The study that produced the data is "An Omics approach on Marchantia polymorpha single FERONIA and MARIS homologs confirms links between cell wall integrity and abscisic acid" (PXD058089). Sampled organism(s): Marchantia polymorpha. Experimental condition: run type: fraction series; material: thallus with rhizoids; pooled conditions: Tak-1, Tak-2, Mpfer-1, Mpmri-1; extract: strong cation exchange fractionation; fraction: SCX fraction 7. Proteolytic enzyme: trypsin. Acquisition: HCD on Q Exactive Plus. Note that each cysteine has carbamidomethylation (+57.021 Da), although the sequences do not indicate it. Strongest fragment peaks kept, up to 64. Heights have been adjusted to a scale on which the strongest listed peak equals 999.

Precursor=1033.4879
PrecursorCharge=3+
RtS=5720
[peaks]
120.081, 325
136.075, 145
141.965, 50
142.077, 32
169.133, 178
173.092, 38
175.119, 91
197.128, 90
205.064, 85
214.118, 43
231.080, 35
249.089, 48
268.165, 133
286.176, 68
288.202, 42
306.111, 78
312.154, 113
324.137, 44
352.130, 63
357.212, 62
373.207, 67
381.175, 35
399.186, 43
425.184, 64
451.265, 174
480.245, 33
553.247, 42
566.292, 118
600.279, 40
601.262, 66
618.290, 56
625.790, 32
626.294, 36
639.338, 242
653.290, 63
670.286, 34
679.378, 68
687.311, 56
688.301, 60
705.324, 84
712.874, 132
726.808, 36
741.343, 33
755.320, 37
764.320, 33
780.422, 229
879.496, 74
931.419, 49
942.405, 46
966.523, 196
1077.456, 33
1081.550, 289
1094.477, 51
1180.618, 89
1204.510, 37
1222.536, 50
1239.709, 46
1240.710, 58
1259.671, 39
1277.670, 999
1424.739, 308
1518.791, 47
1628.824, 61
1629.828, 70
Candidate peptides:
1. ATIANM[Oxidation]SPEYGATM[Oxidation]GFFPVDSVTLDYLR 99%
Calculated mass: 3097.4413 Da
Bond coverage: 21 of 27
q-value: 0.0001
Species: Marchantia polymorpha
Order not shown by the fragments: A1-T2, N5-M6, P8-E9, G11-A12, T13-M14, G15-F16
Peak labels:
175.119 → y1
288.202 → y2
451.265 → y3
566.292 → y4
679.378 → y5
780.422 → y6
879.496 → y7
966.523 → y8
1081.550 → y9
1180.618 → y10
1277.670 → y11
639.338 → y11++
1424.739 → y12
712.874 → y12++
1628.824 → y14
173.092 → b2
286.176 → b3
357.212 → b4
618.290 → b6
705.324 → b7
931.419 → b9
1094.477 → b10
1222.536 → b12
1259.671 → y11-H2O
268.165 → b3-H2O
600.279 → b6-H2O
601.262 → b6-NH3
687.311 → b7-H2O
688.301 → b7-NH3
1077.456 → b10-NH3
169.133 → internal PV-CO
197.128 → internal PV
205.064 → internal M[Oxidation]G
231.080 → internal TM[Oxidation]-H2O
249.089 → internal TM[Oxidation]
306.111 → internal TM[Oxidation]G
312.154 → internal PVD
352.130 → internal M[Oxidation]GF
399.186 → internal PVDS
120.081 → F immonium
136.075 → Y immonium
1629.828 → y14 M+1